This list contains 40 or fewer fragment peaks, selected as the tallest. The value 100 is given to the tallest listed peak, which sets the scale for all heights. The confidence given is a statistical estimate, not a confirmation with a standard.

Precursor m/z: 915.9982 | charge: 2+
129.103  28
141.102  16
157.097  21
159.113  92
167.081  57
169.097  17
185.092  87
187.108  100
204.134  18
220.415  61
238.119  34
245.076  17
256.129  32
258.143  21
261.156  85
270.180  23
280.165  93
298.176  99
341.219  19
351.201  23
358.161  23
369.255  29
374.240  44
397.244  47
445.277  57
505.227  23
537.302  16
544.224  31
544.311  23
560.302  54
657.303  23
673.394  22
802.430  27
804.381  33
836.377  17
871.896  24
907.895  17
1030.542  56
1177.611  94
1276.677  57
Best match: SVAPSIVFIDEIDAIGGK
Match probability: 99%
Other possibilities: none
Modified residues: none; Monoisotopic mass: 1829.9775 Da; Bond coverage: 12 of 17; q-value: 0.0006; From protein: ATP-dependent zinc metalloprotease FTSH 1 (PF3D7_1239700, Q8I526); Protein's organism: Plasmodium falciparum; Neutral mass: 1829.982 Da
Peak assignments:
  129.10 y1-H2O
  157.10 int. PS-CO
  159.11 a2
  167.08 int. PS-H2O
  169.10 b2-H2O
  185.09 int. PS
  187.11 b2
  204.13 y2
  238.12 int. APS-H2O
  245.08 int. DE
  256.13 int. APS
  258.14 b3
  261.16 y3
  280.17 int. PSI-H2O
  298.18 int. PSI
  358.16 int. IDE
  374.24 y4
  397.24 int. PSIV
  445.28 y5
  505.23 int. FIDE
  537.30 b6-H2O
  544.31 int. PSIVF
  560.30 y6
  673.39 y7
  802.43 y8
  1030.54 y10
  1177.61 y11
  1276.68 y12

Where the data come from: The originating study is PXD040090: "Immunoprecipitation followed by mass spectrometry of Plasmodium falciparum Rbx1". Taxon: Plasmodium falciparum 3D7. Recorded for this sample: genotype: episomal PfRbx1-myc expression; treatment: Myc-Trap immunoprecipitation; extract: anti-Myc immunoprecipitate eluate. Peptides were generated by digestion with trypsin. How were the spectra acquired? On Q Exactive HF, using HCD.